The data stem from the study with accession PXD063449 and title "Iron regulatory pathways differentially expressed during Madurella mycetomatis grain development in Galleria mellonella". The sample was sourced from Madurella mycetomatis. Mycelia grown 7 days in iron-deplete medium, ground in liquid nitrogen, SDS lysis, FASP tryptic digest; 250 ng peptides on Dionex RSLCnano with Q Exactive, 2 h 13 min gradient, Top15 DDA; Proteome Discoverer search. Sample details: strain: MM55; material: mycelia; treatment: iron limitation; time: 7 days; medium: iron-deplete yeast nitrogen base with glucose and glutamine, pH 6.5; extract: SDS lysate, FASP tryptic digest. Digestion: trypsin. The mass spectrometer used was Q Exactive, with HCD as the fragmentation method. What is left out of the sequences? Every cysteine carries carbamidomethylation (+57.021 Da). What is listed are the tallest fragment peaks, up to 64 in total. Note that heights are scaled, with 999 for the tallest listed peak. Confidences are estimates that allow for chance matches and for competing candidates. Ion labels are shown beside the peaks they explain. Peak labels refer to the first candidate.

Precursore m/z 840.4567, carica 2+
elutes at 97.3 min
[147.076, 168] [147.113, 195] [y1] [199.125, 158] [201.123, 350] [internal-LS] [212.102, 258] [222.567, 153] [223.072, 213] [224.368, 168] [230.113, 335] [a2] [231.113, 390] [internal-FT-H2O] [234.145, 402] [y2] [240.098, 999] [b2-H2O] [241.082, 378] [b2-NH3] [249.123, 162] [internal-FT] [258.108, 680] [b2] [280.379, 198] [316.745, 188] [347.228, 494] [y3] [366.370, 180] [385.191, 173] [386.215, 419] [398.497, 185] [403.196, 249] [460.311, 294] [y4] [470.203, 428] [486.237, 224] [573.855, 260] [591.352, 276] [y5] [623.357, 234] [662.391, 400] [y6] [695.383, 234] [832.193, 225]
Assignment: EQFTATQLVAMLLSK, 0.99
Mods: none
Elemental formula: C75H126N18O23S
Calculated mass: 1678.8964 Da
Precursor error: +1.5 ppm
Protein match: Heat shock protein hsp88 (MMYC01_200975, A0A175WGF5)
Taxon: Madurella mycetomatis
Precursor neutral mass: 1678.899 Da
Order taken from the database: E1-Q2, F3-V9